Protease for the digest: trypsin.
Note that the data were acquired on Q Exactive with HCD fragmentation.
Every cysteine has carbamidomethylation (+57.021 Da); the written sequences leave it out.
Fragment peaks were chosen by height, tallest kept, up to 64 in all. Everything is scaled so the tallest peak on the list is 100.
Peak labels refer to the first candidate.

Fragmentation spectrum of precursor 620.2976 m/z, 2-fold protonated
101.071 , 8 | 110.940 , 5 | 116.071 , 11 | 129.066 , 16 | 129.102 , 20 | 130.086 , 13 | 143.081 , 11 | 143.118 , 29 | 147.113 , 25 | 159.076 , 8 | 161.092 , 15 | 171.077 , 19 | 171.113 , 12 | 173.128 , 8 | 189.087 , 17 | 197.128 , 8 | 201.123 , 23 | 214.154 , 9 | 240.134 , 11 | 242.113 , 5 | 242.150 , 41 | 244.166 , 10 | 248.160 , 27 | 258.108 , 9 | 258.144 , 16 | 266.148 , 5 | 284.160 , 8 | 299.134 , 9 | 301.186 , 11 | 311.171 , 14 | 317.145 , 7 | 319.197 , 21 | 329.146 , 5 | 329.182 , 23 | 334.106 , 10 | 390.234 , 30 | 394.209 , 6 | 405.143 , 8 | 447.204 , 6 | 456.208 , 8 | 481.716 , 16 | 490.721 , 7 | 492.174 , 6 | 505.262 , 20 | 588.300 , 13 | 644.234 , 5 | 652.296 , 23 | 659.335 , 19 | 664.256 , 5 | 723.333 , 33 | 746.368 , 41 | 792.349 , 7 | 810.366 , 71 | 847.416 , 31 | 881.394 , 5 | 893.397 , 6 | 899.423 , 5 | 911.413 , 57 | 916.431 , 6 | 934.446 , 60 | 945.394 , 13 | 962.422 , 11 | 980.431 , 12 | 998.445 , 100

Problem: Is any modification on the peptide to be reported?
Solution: Yes, oxidation on M8.

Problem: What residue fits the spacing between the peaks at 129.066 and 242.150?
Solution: The residue mass of leucine or isoleucine (L/I) is 113.084, which matches the gap of 113.084.

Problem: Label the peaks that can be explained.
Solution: 147.113 y1+, 248.160 y2+, 319.197 y3+, 390.234 y4+, 505.262 y5+, 652.296 y6+, 723.333 y7+, 810.366 y8+, 911.413 y9+, 456.208 y9++, 998.445 y10+, 129.066 b2+, 242.150 b3+, 329.182 b4+, 588.300 b7+, 129.102 y1-H2O+, 130.086 y1-NH3+, 301.186 y3-H2O+, 659.335 y7-CH4SO+, 746.368 y8-CH4SO+, 792.349 y8-H2O+, 847.416 y9-CH4SO+, 893.397 y9-H2O+, 447.204 y9-H2O++, 934.446 y10-CH4SO+, 980.431 y10-H2O+, 490.721 y10-H2O++, 311.171 b4-H2O+, 101.071 a2+, 214.154 a3+, 143.081 internal AA, 143.118 internal GI-CO, 159.076 internal SA, 161.092 internal ST-CO, 171.077 internal ST-H2O, 171.113 internal GI, 173.128 internal IS-CO, 189.087 internal ST, 201.123 internal IS, 240.134 internal GIS-H2O, 258.108 internal DAA, 258.144 internal GIS, 334.106 internal AM[Oxidation]D, 405.143 internal AM[Oxidation]DA

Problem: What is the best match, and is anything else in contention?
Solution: AGISTSAM[Oxidation]DAATK (prob. 0.99)

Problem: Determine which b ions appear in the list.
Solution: b2, b3, b4 and b7.

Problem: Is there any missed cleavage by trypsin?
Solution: None.

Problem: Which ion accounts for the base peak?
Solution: Peak m/z 998.445 -> y10+: the last 10 residues (STSAMDAATK), charge 1+.

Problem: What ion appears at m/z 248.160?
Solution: m/z 248.160, ion y2+, the last 2 residues (TK), charge 1+.